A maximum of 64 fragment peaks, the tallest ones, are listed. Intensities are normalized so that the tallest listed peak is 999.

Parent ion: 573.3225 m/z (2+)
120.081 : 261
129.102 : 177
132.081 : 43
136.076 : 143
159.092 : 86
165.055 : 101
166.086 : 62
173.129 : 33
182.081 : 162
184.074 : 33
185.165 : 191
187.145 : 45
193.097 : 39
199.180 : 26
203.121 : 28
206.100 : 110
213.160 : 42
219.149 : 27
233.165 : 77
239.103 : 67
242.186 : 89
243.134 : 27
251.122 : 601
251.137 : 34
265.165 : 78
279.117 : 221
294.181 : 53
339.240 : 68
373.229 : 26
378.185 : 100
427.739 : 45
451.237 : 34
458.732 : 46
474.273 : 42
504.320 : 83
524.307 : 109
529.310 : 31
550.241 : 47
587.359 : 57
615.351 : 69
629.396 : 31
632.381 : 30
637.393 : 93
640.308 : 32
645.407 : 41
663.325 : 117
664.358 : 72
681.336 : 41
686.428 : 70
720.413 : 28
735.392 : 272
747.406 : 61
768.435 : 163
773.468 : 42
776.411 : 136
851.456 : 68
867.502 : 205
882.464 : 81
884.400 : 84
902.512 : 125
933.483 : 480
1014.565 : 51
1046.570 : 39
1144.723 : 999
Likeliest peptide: VLWDQPLKF (0.99)
Modifications: none; Elemental formula: C57H84N12O13; Share of listed intensity explained: 23%; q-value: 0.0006; Species: Homo sapiens; Order not shown by the fragments: P6-L7
Peak labels:
- 120.081: imm F
- 159.092: imm W
- 166.086: y1
- 185.165: a2
- 213.160: b2
- 294.181: y2
- 339.240: int PLK
- 458.732: y7-NH3^2
- 504.320: y4
- 615.351: y5-NH3
- 632.381: y5
- 747.406: y6
- 933.483: y7
- 1046.570: y8

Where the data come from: Source species: Homo sapiens. Sample conditions: material: primary tumor tissue (colon); clinical group: gastrointestinal stromal tumor; extract: HLA class I peptides (W6/32 immunoprecipitation). Data were acquired on peptides that had not been treated with a protease. Instrument = Orbitrap Ascend.